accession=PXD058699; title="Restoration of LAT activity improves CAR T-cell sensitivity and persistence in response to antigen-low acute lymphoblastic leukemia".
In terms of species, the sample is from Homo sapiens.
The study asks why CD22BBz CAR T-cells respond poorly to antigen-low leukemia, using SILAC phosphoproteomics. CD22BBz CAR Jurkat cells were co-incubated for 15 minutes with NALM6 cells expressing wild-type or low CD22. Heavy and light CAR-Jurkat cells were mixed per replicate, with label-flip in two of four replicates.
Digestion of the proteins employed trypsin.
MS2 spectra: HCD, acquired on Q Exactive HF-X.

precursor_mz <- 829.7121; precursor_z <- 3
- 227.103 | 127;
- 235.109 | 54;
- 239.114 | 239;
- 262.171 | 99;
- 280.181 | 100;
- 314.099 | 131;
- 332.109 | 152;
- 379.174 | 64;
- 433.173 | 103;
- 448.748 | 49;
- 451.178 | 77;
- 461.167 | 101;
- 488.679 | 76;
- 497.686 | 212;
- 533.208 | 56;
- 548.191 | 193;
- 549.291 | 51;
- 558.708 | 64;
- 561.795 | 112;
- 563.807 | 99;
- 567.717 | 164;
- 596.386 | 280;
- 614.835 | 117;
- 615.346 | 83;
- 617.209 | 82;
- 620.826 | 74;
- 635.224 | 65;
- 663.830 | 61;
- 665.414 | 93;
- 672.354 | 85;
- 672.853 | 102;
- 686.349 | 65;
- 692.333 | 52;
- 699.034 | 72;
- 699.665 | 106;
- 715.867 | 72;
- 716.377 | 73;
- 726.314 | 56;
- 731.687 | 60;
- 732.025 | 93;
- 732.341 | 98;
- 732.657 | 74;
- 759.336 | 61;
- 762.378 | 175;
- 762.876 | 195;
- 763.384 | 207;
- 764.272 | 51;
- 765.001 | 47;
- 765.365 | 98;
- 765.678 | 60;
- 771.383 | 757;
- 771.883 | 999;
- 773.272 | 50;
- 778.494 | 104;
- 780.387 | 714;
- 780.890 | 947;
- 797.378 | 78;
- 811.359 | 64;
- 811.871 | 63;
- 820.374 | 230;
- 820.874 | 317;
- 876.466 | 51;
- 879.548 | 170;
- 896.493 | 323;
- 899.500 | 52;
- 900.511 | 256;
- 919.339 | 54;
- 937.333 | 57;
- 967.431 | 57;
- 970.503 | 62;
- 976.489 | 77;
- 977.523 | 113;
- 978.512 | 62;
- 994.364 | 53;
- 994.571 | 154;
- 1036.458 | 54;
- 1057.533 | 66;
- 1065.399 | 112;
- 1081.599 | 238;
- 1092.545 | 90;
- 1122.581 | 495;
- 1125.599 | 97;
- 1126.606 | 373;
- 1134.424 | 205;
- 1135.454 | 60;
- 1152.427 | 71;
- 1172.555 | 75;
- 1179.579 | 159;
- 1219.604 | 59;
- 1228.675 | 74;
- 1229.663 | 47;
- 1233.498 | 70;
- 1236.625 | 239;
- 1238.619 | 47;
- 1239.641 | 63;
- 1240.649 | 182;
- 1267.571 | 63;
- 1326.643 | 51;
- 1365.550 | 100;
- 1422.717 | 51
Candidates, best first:
1) THS(ph)AASSSQGASVNPEPLHSSLDK: very likely
PTMs: phosphorylation on S3
Formula: C99H160N31O42P
Calculated monoisotopic mass: 2486.1075 Da
Error: +2.8 ppm
Matched intensity: 24%
Bonds covered: 12 of 23
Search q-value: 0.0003
Stretches of unproven order: T1-H2, S3-A5, S7-Q9, P15-E16, P17-L18, S20-K24
Fragment assignments: {"239.114": "b2", "379.174": "b4-H3PO4", "448.748": "y8 2+", "488.679": "b10-H2O 2+", "497.686": "b10 2+", "533.208": "b11 2+", "548.191": "b5", "549.291": "y5", "561.795": "y10 2+", "567.717": "b12-H2O 2+", "617.209": "b6-H2O", "635.224": "b6", "686.349": "y6", "896.493": "y8", "919.339": "b9-H2O", "937.333": "b9", "967.431": "b11-H3PO4", "994.364": "b10", "1065.399": "b11", "1122.581": "y10", "1134.424": "b12-H2O", "1152.427": "b12", "1219.604": "y11-NH3", "1233.498": "b13-H2O", "1236.625": "y11", "1267.571": "b14-H3PO4", "1365.550": "b14", "1422.717": "y13"}